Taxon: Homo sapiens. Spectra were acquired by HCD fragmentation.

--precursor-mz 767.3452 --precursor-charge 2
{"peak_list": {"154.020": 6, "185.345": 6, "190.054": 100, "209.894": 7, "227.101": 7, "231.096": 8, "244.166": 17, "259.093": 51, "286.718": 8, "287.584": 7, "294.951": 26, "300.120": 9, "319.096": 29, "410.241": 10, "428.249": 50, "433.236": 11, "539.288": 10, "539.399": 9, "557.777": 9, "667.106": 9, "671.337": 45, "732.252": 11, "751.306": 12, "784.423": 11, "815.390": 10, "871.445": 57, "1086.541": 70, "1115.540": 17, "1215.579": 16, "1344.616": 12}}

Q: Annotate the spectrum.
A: 244.166 y2, 428.249 y4, 671.337 y6, 784.423 y7, 871.445 y8, 1086.541 y10, 1215.579 y11, 1344.616 y12, 190.054 b1, 319.096 b2, 410.241 y4-H2O, 539.288 y5-H2O, 732.252 b6-H2O, 227.101 int(EP), 231.096 int(EE-CO), 259.093 int(EE)

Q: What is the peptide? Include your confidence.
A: (+42.01)-M(+15.99)EESQSLNEPSPK, probability 99%

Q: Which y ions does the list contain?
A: y2, y4, y6, y7, y8, y10, y11 and y12.

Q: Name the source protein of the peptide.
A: LON peptidase N-terminal domain and RING finger protein 1 (LONRF1, Q17RB8), residues 358 to 370.